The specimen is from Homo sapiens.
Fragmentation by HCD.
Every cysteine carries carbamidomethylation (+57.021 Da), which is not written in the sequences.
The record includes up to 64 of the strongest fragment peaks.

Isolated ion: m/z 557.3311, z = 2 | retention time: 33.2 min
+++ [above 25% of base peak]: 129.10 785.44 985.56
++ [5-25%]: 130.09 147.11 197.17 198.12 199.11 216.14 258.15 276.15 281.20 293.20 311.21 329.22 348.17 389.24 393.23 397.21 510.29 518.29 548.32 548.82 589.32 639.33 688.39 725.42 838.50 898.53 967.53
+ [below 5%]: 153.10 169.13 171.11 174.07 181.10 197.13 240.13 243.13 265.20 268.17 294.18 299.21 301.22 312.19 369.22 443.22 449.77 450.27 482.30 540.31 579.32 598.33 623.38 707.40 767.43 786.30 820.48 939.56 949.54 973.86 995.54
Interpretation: KSLPVAEIEK
Estimated probability: 0.99
Other possibilities: none
Formula: C50H88N12O16
Precursor mass error: +3.2 ppm
Cleavages seen: 9 of 9
Neutral mass: 1112.648 Da
Labelled peaks: 147.11 y1, 389.24 y3, 518.29 y4, 589.32 y5, 688.39 y6, 785.44 y7, 393.23 y7^2, 898.53 y8, 449.77 y8^2, 985.56 y9, 216.14 b2, 329.22 b3, 725.42 b7, 838.50 b8, 129.10 y1-H2O, 130.09 y1-NH3, 258.15 y2-H2O, 767.43 y7-H2O, 198.12 b2-H2O, 199.11 b2-NH3, 311.21 b3-H2O, 312.19 b3-NH3, 707.40 b7-H2O, 949.54 b9-H2O, 301.22 a3, 548.32 prec-H2O^2, 548.82 prec-NH3^2, 169.13 int(PV-CO), 171.11 int(VA), 197.13 int(PV), 243.13 int(EI), 268.17 int(PVA), 397.21 int(PVAE), 443.22 int(AEIE), 510.29 int(PVAEI), 639.33 int(PVAEIE)